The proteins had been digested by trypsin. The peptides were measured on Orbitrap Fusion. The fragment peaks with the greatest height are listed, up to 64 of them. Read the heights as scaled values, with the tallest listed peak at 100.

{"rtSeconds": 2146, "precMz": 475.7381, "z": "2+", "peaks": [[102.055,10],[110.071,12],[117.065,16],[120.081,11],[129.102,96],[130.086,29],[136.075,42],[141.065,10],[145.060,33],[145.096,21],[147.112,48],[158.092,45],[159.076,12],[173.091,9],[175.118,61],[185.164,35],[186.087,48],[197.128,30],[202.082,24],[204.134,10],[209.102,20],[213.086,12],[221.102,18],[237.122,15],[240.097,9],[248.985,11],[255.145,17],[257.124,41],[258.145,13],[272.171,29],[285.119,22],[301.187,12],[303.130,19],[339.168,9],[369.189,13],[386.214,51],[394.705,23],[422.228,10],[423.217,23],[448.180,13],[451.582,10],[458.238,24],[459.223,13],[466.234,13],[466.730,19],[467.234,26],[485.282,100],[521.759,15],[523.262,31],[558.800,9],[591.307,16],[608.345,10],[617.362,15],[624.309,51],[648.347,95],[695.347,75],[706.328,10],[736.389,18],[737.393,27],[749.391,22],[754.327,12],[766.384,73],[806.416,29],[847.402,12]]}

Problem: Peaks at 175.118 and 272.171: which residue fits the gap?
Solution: The interval measures 97.053 and matches proline (P), residue mass 97.053.

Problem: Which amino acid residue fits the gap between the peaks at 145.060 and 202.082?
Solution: With a residue mass of 57.021, glycine (G) matches the gap of 57.022.

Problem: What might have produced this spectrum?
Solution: SGGTYVNPR (0.99)

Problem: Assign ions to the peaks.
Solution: {"a2": 117.065, "immonium Y": 136.075, "int GT-18": 141.065, "b2": 145.060, "y1-17": 158.092, "int GT": 159.076, "y1": 175.118, "b3": 202.082, "y2-17": 255.145, "y2": 272.171, "b4-18": 285.119, "b4": 303.130, "y3-17": 369.189, "y3": 386.214, "y7-18^2": 394.705, "y8-18^2": 423.217, "b5-18": 448.180, "precursor-18^2": 466.730, "y4": 485.282, "y5": 648.347, "y6": 749.391, "y7": 806.416}
Probable co-eluting peptide: NAAATGGSFR, charge 2, m/z 476.24; its peaks: b2 186.087, b3 257.124, y5 523.262, y6 624.309, y7 695.347, y8 766.384